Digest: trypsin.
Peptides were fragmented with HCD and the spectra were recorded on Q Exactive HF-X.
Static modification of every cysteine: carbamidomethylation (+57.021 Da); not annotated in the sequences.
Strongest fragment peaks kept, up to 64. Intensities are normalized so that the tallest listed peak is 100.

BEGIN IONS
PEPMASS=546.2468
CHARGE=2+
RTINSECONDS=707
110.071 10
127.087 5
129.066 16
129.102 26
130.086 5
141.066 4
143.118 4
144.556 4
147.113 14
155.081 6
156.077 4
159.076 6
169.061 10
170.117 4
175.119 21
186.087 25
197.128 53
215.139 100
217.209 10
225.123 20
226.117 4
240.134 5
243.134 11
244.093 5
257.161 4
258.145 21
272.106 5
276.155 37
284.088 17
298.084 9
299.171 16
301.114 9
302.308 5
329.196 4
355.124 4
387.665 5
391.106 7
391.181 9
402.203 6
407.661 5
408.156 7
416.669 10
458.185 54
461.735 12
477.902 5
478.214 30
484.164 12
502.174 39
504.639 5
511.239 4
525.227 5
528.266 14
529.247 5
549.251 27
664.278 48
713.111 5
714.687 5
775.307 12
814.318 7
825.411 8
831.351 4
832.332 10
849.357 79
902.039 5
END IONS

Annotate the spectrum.
147.113: y1 +K; 276.155: y2 +E; 391.181: y3 +D; 478.214: y4 +S; 549.251: y5 +A; 664.278: y6 +D; 849.357: y8 +GQ; 243.134: b2 +EI; 129.102: y1-H2O; 130.086: y1-NH3; 258.145: y2-H2O; 775.307: y7-NH3; 387.665: y7-H2O(2+); 831.351: y8-H2O; 832.332: y8-NH3; 416.669: y8-NH3(2+); 225.123: b2-H2O; 525.227: b5-H2O; 215.139: a2; 141.066: int. AS-H2O; 159.076: int. AS; 186.087: int. GQ; 244.093: int. QD; 299.171: int. IGQ; 301.114: int. GQD

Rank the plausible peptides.
EIGQDASDEK 99%

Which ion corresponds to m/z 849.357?
At m/z 849.357: y8, corresponding to the last 8 residues (GQDASDEK), charge 1+.